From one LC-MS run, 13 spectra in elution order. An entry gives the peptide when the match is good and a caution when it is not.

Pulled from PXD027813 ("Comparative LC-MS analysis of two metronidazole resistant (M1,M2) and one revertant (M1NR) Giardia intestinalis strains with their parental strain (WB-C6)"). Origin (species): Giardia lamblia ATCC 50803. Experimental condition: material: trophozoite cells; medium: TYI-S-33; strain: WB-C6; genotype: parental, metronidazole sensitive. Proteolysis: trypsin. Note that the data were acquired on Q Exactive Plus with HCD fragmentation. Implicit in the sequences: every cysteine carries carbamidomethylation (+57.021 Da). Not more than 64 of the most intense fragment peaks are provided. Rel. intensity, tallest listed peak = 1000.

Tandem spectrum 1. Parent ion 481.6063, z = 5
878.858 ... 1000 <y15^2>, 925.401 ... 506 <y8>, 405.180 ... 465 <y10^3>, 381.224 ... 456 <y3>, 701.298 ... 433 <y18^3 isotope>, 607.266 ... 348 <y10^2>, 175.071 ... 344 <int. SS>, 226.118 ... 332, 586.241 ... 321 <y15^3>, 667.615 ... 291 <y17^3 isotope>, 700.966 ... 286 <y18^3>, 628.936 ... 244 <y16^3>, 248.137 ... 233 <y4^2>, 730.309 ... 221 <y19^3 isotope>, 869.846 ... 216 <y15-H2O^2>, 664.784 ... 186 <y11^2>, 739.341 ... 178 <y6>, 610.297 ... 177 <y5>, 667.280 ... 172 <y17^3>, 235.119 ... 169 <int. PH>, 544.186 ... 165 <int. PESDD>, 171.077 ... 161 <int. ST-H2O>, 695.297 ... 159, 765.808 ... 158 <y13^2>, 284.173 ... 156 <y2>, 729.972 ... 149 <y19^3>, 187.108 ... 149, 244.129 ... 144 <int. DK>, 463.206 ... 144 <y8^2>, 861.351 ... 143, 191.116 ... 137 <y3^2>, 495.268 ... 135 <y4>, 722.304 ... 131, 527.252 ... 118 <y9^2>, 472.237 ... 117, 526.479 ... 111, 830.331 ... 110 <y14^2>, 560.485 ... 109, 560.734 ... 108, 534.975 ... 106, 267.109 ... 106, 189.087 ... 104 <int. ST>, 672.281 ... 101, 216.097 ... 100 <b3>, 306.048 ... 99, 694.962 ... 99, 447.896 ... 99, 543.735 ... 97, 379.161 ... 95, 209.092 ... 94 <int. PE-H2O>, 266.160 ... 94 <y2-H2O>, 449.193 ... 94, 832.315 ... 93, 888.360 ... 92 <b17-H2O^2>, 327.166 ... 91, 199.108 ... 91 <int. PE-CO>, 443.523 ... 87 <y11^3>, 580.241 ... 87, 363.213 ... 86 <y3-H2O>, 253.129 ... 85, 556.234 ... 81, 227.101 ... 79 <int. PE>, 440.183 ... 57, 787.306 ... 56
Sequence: GASSTDKPESDDCKGEEDNPHK picked at isotope +1 (0.99)

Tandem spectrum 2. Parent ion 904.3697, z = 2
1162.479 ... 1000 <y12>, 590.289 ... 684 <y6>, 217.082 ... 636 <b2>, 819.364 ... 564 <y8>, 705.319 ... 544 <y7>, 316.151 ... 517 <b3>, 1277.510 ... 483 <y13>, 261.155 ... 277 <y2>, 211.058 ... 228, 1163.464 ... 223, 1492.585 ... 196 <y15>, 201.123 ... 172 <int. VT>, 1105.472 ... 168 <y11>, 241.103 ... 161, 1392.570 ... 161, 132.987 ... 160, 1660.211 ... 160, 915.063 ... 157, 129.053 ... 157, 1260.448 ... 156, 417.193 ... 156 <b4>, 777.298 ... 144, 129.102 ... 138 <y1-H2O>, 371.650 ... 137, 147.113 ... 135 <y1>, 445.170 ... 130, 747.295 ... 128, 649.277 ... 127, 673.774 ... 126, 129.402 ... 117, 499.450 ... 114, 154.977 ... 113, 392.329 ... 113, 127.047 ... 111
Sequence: TDVTNDGGNDNN[Deamidated]GGNTNK (0.98)

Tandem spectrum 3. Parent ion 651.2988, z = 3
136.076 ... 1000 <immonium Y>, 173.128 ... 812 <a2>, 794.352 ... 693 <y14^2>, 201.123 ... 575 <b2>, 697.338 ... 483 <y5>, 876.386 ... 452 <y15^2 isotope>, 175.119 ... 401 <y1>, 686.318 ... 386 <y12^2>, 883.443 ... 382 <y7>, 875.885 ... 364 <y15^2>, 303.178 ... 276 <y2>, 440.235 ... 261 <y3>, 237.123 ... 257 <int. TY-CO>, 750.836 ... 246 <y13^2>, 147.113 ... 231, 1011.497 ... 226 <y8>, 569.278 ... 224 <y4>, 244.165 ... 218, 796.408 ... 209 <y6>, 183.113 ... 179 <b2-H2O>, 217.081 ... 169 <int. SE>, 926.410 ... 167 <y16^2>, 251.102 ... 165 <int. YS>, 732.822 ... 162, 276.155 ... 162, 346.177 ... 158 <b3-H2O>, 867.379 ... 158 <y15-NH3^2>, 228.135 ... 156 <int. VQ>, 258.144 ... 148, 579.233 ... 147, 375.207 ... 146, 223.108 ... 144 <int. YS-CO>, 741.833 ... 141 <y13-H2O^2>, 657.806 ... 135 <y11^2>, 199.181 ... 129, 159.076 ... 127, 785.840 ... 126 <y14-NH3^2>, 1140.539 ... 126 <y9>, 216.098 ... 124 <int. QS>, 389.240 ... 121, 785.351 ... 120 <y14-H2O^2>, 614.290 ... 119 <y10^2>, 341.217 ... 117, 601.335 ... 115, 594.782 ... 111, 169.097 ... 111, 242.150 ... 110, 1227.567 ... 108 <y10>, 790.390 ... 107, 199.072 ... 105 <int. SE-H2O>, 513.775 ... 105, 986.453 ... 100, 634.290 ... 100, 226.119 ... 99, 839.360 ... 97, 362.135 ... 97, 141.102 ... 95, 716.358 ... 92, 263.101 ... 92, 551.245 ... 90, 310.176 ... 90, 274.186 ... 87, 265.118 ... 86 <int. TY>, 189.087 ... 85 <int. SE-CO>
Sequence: VTYSEGSSEQSVQEHQR picked at isotope +1 (0.99)

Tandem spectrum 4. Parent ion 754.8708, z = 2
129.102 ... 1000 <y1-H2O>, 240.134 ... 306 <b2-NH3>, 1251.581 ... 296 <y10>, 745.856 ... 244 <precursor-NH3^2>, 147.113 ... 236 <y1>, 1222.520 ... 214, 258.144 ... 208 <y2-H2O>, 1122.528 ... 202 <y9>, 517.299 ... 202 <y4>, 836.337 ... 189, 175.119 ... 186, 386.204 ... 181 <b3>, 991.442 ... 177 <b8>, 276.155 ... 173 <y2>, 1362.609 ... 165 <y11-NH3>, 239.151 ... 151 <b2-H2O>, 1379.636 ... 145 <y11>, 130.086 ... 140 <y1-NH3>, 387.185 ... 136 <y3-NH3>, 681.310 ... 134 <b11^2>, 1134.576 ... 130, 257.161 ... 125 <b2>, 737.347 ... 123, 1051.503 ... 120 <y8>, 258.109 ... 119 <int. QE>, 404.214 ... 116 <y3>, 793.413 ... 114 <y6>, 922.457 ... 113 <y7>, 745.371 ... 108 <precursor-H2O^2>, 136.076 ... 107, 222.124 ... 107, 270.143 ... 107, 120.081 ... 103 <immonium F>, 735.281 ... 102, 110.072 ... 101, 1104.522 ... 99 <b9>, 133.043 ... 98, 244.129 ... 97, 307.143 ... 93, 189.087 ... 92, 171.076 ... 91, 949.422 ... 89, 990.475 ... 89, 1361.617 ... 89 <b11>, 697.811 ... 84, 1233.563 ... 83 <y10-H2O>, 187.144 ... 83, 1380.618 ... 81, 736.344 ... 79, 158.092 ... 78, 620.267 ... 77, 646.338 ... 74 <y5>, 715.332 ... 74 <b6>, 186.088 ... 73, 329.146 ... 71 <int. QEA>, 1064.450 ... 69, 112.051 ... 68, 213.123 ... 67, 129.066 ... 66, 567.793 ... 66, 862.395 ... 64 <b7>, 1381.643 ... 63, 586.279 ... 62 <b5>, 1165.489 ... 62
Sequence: KQEAEEFELQEK picked at isotope +1 (0.99)

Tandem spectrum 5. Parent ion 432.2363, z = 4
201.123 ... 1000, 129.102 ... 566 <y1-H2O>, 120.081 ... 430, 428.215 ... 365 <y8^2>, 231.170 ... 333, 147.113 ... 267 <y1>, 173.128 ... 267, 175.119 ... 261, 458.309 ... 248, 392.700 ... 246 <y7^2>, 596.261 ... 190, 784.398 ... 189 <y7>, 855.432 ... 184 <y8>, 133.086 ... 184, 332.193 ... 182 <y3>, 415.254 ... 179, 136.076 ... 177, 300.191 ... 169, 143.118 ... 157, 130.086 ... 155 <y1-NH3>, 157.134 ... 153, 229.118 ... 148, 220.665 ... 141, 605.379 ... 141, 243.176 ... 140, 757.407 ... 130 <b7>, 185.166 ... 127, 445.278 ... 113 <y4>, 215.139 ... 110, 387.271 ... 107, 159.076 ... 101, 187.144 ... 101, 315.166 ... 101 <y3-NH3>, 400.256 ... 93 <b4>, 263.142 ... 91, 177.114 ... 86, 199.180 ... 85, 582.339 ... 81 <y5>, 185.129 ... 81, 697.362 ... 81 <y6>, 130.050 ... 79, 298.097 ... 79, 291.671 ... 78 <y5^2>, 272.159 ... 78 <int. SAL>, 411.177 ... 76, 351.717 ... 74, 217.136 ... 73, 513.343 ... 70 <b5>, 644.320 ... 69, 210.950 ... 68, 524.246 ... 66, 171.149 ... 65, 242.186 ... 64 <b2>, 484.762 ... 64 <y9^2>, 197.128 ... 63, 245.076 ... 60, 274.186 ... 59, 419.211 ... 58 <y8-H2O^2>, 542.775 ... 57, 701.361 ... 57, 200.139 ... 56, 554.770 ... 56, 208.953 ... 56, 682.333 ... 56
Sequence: LKSALEDLASDHIGQK picked at isotope +1 (0.99)

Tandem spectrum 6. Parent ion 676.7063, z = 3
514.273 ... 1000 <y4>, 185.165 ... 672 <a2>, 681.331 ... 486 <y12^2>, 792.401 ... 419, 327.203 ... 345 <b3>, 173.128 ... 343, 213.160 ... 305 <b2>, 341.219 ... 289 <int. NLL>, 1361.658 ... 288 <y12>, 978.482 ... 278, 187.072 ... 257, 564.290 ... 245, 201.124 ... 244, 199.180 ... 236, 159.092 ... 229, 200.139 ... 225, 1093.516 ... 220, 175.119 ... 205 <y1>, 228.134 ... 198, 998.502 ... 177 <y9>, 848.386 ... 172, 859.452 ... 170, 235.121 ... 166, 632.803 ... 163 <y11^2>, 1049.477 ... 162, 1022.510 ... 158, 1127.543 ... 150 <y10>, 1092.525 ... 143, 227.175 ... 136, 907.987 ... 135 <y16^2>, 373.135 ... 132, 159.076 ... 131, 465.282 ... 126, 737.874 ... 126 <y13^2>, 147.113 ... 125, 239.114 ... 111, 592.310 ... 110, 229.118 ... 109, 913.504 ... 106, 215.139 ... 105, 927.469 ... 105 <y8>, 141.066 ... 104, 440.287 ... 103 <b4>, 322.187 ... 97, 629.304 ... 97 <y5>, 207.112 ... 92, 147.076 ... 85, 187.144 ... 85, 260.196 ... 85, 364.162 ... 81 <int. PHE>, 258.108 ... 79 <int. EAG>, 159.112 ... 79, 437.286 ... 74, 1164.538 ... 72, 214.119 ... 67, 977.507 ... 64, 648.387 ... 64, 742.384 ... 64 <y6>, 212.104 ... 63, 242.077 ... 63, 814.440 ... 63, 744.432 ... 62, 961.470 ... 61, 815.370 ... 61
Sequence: IVNLLLPHEAGQLDPQNR picked at isotope +1 (0.99)

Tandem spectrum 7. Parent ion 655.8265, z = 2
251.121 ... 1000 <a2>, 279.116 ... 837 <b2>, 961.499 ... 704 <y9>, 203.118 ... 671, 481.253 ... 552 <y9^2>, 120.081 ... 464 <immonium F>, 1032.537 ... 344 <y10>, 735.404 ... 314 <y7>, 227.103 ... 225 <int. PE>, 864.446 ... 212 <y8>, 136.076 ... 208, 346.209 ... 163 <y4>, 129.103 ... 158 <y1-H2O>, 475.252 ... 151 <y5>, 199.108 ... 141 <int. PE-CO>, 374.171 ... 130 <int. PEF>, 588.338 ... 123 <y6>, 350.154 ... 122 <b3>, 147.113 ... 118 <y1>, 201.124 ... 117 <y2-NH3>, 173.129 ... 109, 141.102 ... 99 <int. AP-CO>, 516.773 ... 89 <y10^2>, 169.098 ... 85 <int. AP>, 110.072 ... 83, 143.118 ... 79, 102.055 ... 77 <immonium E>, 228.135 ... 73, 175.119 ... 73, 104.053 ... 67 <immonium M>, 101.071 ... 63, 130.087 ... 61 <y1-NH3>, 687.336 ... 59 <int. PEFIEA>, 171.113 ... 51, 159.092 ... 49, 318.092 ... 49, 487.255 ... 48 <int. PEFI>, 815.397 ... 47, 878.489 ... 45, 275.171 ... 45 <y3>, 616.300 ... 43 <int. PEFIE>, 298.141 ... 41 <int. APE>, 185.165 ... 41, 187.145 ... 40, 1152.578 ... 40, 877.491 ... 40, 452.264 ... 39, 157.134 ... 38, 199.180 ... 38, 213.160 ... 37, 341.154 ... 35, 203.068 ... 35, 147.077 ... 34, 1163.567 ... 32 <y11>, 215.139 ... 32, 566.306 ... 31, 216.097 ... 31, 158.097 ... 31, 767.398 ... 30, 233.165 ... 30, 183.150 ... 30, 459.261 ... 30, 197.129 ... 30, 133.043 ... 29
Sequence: FMAPEFIEAGAK (0.99)

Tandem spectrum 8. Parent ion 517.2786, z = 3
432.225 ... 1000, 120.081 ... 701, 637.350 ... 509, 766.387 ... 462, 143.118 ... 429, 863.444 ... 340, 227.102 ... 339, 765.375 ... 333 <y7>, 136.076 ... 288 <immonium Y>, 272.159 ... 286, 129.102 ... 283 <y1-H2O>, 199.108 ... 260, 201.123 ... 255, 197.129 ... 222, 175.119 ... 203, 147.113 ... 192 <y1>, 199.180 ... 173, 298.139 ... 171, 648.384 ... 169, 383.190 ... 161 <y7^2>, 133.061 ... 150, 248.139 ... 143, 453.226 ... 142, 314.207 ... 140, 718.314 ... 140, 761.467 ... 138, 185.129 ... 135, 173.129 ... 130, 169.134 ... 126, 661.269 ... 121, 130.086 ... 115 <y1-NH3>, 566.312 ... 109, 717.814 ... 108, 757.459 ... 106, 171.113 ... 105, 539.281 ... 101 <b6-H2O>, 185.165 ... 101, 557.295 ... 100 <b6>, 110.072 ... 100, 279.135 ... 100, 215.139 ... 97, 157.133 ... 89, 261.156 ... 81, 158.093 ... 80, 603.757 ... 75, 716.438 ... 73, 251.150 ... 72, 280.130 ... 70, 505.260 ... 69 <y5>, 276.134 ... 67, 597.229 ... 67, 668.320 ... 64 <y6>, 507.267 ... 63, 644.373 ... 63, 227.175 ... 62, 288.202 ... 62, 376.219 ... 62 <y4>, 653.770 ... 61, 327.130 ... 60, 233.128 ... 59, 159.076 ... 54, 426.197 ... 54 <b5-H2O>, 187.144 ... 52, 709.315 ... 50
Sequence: TEAAALLIPYEAGTK picked at isotope +2 (0.85)

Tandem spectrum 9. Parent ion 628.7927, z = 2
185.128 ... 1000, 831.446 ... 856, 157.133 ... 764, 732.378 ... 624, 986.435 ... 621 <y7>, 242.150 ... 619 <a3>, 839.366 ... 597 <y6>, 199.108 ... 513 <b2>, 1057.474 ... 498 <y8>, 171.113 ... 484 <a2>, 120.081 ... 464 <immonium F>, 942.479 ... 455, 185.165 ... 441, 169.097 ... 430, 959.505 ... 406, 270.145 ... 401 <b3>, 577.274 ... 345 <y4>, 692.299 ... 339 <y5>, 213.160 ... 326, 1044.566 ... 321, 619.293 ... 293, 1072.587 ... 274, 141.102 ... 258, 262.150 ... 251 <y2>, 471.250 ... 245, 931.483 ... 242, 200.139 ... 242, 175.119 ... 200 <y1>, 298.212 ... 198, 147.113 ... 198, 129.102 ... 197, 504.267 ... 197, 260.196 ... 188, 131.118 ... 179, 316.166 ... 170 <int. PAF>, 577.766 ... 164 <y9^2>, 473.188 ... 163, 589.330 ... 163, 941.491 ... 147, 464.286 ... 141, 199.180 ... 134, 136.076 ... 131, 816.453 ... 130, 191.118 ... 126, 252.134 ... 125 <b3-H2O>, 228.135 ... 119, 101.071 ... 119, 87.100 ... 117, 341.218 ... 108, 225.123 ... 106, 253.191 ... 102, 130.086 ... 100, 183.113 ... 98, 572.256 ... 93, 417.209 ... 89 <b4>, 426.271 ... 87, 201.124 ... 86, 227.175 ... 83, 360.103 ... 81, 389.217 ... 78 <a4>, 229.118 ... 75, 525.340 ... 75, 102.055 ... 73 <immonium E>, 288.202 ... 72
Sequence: TPAFFDWESR picked at isotope +1 (0.99)

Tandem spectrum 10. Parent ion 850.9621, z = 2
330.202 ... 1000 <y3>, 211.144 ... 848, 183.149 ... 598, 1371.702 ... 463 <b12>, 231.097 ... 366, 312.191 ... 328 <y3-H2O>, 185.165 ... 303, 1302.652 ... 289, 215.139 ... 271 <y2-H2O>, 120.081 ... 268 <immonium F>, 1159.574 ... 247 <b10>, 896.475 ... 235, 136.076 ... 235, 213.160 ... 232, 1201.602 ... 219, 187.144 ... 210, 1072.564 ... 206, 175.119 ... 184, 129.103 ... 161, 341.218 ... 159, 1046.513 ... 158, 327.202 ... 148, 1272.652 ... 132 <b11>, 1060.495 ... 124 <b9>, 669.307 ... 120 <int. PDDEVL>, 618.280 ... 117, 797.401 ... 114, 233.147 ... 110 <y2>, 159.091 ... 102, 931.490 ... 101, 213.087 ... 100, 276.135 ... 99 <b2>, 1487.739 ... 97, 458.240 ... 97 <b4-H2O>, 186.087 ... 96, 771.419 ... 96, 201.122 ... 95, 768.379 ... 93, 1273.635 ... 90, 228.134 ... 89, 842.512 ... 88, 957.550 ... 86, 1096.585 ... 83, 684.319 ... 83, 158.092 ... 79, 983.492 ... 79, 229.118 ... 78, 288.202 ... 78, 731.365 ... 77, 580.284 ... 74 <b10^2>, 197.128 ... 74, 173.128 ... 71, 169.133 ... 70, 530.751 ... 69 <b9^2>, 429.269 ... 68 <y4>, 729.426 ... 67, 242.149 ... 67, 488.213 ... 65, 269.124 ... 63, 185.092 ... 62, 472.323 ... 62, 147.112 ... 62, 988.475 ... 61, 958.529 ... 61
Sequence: FQSIKPDDEVLVPLT (0.70)

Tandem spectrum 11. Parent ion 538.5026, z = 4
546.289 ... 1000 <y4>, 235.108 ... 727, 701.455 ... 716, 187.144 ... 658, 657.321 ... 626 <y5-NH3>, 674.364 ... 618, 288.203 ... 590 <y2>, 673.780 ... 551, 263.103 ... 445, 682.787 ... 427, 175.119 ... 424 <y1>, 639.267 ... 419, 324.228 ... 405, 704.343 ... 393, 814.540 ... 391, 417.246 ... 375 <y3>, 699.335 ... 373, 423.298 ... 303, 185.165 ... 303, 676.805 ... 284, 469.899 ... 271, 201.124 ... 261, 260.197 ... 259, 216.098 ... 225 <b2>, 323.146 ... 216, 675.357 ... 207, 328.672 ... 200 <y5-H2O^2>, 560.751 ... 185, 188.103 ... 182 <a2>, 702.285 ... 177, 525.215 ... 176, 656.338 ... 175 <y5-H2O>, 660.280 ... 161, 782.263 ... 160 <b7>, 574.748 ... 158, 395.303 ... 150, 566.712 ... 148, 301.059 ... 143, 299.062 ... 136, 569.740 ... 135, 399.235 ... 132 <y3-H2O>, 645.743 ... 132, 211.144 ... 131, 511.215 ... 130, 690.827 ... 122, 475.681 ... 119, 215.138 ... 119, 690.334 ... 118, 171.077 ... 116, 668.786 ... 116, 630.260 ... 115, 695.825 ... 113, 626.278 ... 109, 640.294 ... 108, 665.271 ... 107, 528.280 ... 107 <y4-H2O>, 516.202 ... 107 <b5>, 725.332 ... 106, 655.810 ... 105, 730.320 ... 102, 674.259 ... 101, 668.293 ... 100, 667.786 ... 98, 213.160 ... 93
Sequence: NTANDIDPAVVESLQEELR and a calcium ion in place of two protons (+37.947 Da), position not fixed by the fragments (0.40)

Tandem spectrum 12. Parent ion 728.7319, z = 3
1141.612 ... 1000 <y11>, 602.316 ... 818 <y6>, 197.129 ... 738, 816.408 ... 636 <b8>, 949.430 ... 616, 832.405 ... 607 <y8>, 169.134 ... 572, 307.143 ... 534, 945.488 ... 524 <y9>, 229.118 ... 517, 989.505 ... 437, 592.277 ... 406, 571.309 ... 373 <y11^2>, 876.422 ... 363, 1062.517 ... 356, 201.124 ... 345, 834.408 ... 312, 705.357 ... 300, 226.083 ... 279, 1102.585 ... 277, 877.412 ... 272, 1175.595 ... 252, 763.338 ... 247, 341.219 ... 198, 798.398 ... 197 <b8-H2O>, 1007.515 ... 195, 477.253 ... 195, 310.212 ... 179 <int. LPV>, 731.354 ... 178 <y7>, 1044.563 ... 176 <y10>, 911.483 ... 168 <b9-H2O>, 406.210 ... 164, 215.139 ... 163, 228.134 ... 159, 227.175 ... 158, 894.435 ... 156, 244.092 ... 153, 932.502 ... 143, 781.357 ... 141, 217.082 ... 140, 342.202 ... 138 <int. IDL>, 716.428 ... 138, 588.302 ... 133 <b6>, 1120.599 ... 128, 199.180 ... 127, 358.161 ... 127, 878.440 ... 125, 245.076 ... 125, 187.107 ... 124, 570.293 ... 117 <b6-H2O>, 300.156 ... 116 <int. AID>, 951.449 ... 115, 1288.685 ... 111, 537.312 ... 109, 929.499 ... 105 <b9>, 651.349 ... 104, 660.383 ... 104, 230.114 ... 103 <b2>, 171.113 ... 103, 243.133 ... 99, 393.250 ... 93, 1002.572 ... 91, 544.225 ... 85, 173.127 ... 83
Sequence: QTLSSAIDLLPVITEPSAAEK picked at isotope +1 (0.99)

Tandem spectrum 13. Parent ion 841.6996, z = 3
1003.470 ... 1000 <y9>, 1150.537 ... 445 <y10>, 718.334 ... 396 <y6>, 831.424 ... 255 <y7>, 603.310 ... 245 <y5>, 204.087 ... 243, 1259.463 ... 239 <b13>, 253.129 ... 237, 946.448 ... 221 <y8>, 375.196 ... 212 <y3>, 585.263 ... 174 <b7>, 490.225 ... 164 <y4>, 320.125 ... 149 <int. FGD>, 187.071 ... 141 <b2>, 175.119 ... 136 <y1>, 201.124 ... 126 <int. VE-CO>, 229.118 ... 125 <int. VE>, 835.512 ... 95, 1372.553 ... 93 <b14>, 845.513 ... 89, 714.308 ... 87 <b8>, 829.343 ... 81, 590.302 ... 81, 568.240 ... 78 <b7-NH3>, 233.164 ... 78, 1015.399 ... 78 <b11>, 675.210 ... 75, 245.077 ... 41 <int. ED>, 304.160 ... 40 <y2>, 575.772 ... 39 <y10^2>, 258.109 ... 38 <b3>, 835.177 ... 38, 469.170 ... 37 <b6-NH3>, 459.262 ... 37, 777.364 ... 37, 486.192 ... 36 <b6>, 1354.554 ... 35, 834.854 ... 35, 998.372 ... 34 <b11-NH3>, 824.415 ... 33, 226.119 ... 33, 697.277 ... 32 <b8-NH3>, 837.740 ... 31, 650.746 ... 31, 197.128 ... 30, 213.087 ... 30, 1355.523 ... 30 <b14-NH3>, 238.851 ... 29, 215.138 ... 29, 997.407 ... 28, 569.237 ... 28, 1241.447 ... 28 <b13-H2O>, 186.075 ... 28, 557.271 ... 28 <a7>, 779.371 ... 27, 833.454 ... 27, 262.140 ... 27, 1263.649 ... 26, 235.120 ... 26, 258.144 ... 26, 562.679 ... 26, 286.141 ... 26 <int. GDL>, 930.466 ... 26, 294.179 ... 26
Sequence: DAAGGNVEDGEEDLFGDLDLDAER picked at isotope +1 (0.99)